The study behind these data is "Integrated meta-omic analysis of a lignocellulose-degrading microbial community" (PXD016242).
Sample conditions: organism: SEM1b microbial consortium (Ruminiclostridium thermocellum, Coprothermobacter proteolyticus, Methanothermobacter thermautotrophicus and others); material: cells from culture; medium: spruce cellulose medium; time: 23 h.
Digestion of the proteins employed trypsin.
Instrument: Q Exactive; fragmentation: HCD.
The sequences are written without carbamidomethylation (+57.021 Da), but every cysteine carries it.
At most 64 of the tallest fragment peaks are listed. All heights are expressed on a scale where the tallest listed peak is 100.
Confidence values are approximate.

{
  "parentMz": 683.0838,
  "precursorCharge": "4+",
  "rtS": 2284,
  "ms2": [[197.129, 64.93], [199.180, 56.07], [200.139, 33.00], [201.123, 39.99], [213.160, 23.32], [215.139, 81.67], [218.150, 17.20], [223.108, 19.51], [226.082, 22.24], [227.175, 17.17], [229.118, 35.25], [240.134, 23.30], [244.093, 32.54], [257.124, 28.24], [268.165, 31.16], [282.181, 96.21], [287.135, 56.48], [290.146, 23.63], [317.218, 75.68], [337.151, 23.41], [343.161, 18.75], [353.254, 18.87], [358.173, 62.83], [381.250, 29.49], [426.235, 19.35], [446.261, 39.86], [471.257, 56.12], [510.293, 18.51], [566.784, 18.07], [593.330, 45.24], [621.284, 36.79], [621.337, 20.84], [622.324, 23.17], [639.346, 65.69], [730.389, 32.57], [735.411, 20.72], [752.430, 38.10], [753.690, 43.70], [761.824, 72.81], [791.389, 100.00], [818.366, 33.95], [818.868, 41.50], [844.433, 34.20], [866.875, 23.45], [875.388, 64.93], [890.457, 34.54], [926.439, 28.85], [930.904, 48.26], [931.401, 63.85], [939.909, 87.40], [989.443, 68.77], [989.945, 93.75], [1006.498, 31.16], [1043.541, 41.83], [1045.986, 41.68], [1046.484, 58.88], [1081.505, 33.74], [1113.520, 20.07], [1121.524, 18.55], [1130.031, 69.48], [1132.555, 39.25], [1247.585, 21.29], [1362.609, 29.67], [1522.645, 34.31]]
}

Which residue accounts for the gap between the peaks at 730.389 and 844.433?
For a gap of 114.044, the match is asparagine (N), with residue mass 114.043.

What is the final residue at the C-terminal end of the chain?
Lysine (K)

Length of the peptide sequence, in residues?
Residues: 24.

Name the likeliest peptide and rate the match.
ITANAPALVENLCDDCKNHFEGLK, probability 0.99

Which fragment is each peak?
197.129 = b2-H2O | 201.123 = int(VE-CO) | 213.160 = int(LV) | 215.139 = b2 | 226.082 = int(EN-H2O) | 229.118 = int(VE) | 240.134 = int(APA) | 244.093 = int(EN) | 257.124 = int(ANA) | 268.165 = b3-H2O | 282.181 = int(PAL) | 287.135 = int(TAN) | 317.218 = y3 | 343.161 = int(VEN) | 358.173 = int(TANA) | 381.250 = int(PALV) | 446.261 = y4 | 471.257 = b5 | 510.293 = int(PALVE) | 566.784 = y9++ | 593.330 = y5 | 621.337 = b7-H2O | 622.324 = b7-NH3 | 639.346 = b7 | 730.389 = y6 | 735.411 = b8-NH3 | 752.430 = b8 | 753.690 = y19+++ | 761.824 = y12++ | 818.366 = y13++ | 818.868 = y13++ M+1 | 844.433 = y7 | 866.875 = y14-NH3++ | 875.388 = y14++ | 930.904 = y15-H2O++ | 931.401 = y15-NH3++ | 939.909 = y15++ | 989.443 = y16++ | 989.945 = y16++ M+1 | 1045.986 = y17++ | 1046.484 = y17++ M+1 | 1081.505 = y18++ | 1121.524 = y19-NH3++ | 1130.031 = y19++ | 1132.555 = y9 | 1247.585 = y10 | 1362.609 = y11 | 1522.645 = y12

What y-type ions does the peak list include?
y3, y4, y5, y6, y7, y9, y10, y11, y12, y13, y14, y15, y16, y17, y18 and y19.

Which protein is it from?
Histidine--tRNA ligase (hisS, A3DF35, Acetivibrio thermocellus), residues 216 to 239.

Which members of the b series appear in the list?
b2, b5, b7 and b8.

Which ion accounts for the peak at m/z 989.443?
It is y16++ at m/z 989.443: the last 16 residues (VENLCDDCKNHFEGLK), charge 2+.